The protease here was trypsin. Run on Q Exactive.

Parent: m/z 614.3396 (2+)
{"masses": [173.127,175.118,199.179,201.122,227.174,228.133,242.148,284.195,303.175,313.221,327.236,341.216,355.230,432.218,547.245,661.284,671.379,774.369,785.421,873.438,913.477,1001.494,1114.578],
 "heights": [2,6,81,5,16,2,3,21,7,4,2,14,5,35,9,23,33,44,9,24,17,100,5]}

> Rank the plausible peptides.
IIGAVLNDEQR
Estimated confidence: 99%
Close rivals: nothing close

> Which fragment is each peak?
y9	1001.49
a2	199.18
y6	774.37
y3	432.22
y7	873.44
y5	661.28
b3	284.20
b2	227.17
IGAV internal	341.22
y4	547.25
y2	303.18
y1	175.12
b4	355.23
y10	1114.58
IGA internal	242.15
LN internal	228.13
a4	327.24

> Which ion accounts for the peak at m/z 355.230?
Peak m/z 355.230 -> b4: the first 4 residues (IIGA), charge 1+.

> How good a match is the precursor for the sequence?
Calculated m/z 614.3382 implies an error of +2.2 ppm.